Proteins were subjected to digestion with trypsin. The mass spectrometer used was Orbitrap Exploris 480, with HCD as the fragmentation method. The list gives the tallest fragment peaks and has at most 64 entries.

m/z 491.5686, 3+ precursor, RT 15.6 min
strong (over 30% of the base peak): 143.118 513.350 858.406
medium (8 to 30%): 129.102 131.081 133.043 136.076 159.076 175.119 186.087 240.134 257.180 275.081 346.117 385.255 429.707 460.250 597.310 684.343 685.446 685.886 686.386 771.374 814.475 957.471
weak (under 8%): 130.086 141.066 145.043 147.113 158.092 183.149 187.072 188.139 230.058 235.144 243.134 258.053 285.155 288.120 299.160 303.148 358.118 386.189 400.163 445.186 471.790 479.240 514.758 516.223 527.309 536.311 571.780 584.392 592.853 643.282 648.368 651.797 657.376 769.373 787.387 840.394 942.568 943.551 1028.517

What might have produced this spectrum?
(+57.02)-IC(+57.02)NAVSSSHGLDR
Reliability: 90%
Competing matches: none

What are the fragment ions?
imm. C(cam) at 133.043; a1 at 143.118; y1-NH3 at 158.092; y1 at 175.119; internal-NA at 186.087; internal-C(+57.02)N at 275.081; internal-NAV at 285.155; y5++ at 299.160; a2 at 303.148; internal-C(+57.02)NA at 346.117; y7++ at 386.189; y8++ at 429.707; b3 at 445.186; y4 at 460.250; y9++ at 479.240; y10++ at 514.758; b4 at 516.223; y11++ at 571.780; y5 at 597.310; y12-NH3++ at 643.282; y12++ at 651.797; y6 at 684.343; y7 at 771.374; y8-H2O at 840.394; y8 at 858.406; y9 at 957.471; y10 at 1028.517

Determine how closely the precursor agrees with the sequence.
The theoretical m/z is 491.5685, which gives an error of +0.1 ppm.